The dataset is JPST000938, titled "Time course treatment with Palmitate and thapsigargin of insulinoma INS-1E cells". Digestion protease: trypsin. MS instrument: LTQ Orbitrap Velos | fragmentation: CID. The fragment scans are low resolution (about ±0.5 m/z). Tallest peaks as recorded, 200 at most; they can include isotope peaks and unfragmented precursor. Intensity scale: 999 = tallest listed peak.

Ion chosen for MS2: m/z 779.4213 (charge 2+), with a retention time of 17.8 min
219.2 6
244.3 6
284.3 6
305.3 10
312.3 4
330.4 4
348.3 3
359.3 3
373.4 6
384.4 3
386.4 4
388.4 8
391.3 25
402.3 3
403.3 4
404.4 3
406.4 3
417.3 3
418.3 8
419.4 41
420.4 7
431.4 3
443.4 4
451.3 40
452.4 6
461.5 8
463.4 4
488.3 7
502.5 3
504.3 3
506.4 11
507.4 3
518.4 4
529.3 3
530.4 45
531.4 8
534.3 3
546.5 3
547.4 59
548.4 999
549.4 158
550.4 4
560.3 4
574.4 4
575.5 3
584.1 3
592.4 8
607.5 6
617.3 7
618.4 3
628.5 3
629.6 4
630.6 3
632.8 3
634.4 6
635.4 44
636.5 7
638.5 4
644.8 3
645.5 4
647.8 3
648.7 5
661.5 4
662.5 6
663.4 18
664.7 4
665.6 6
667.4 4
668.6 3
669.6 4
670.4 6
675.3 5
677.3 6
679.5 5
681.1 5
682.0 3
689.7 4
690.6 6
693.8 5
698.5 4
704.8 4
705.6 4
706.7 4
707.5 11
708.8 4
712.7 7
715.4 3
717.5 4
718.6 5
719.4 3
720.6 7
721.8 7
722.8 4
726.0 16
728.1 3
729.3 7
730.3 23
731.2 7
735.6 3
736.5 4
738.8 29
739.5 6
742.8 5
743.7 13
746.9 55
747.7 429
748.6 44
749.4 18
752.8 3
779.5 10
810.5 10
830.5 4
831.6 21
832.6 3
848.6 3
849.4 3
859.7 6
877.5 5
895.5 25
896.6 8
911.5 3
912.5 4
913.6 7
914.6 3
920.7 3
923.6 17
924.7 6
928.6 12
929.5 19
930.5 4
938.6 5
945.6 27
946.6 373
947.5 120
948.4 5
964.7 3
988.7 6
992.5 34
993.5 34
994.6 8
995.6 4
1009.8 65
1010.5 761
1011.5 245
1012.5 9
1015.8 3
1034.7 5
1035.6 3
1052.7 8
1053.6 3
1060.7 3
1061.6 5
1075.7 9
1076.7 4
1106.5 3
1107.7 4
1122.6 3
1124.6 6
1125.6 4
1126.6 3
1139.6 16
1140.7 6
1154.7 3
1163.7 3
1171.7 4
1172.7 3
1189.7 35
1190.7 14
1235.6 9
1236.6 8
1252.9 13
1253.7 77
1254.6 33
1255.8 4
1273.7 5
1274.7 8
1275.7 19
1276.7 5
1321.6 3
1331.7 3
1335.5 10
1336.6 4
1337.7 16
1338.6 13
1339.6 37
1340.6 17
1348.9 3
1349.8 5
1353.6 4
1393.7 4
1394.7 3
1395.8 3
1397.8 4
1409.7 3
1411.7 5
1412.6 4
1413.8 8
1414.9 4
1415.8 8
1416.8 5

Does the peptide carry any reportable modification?
Yes. Reportable: an iTRAQ 8-plex tag on the N-terminus, oxidation on M5 and an iTRAQ 8-plex tag on K8.

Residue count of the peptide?
Peptide length = 8 residues.

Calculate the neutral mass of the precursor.
It comes to 1556.828 Da, via (m/z − 1.00728) × 2.

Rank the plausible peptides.
(+304.21)-NSELM(+15.99)DPK(+304.21), 0.99

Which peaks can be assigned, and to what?
  391.3 a1
  419.4 b1
  420.4 b1 iso1
  451.3 y1
  452.4 y1 iso1
  530.4 y2-H2O
  531.4 y2-H2O iso1
  548.4 y2
  549.4 y2 iso1
  635.4 b3
  636.5 b3 iso1
  895.5 b5
  896.6 b5 iso1
  992.5 b6-H2O
  1010.5 b6
  1011.5 b6 iso1

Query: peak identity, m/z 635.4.
The annotation at m/z 635.4 is b3, which stands for the first 3 residues (NSE), charge 1+.

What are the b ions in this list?
b1, b3, b5 and b6.

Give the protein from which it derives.
Golgi apparatus protein 1 (Glg1, Q62638, Rattus norvegicus), residues 901 to 908.